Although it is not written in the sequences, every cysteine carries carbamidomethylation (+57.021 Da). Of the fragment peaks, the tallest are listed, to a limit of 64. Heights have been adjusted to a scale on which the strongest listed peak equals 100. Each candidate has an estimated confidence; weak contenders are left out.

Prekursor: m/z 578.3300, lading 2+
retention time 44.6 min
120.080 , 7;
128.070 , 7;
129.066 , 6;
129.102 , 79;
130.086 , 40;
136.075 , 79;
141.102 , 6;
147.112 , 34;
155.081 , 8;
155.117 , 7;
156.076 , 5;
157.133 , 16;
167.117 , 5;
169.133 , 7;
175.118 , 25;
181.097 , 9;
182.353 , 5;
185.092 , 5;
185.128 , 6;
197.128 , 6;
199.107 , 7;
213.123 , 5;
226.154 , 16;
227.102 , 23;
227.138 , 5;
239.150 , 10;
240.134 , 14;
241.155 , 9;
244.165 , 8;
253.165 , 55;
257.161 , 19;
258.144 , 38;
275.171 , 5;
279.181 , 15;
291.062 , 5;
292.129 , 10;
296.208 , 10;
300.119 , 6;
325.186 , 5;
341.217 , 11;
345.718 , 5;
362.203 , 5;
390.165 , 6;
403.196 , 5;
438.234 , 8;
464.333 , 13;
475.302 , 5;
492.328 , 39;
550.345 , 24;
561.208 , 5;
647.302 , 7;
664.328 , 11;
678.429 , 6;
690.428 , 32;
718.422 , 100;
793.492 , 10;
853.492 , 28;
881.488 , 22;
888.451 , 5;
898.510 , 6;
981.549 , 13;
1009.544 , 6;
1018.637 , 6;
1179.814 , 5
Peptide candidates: {"[+26.0157]-IRPVPEYQK": "85%"}
Modifications: an acetaldehyde adduct on the N-terminus
Precursor error: +0.6 ppm
Matched intensity: 66%
Bond coverage: 5 of 8
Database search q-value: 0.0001
Source protein: Alkyldihydroxyacetonephosphate synthase, peroxisomal (AGPS, O00116)
Location: 381-389
Species: Homo sapiens
Precursor neutral mass: 1154.645 Da
Peak annotations:
147.112,y1
275.171,y2
438.234,y3
664.328,y5
296.208,b2
492.328,b4
718.422,b6
881.488,b7
1009.544,b8
129.102,y1-H2O
130.086,y1-NH3
257.161,y2-H2O
258.144,y2-NH3
647.302,y5-NH3
279.181,b2-NH3
475.302,b4-NH3
464.333,a4
690.428,a6
853.492,a7
981.549,a8
169.133,internal PV-CO
197.128,internal PV
199.107,internal PE-CO
227.102,internal PE
292.129,internal YQ
390.165,internal PEY
136.075,imm. Y

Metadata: Species: Homo sapiens. Sample details: strain: OCI-AML5; material: cells. Digestion protease: trypsin. Spectra were recorded on Q Exactive HF using HCD fragmentation.